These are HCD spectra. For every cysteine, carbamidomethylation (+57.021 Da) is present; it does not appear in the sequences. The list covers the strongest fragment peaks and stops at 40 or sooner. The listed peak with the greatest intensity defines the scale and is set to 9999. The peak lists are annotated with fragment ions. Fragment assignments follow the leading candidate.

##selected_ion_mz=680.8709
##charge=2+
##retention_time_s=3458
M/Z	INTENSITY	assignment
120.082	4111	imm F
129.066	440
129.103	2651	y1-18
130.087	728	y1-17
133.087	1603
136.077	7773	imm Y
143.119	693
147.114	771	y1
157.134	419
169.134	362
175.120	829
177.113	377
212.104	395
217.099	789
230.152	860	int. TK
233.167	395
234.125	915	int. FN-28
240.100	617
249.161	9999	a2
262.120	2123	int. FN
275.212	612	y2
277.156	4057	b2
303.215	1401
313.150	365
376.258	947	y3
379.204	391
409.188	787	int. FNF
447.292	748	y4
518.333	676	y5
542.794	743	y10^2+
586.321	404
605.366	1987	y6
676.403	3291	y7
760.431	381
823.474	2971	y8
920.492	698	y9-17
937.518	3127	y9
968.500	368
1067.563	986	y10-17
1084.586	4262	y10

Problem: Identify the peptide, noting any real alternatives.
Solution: {"YLFNFASAATKK": 0.99}

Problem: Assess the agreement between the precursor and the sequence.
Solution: From the calculated m/z, 680.8666, an error of +6.3 ppm follows.

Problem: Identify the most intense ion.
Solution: The ion at m/z 249.161 is a2, corresponding to the first 2 residues (YL), charge 1+, minus CO.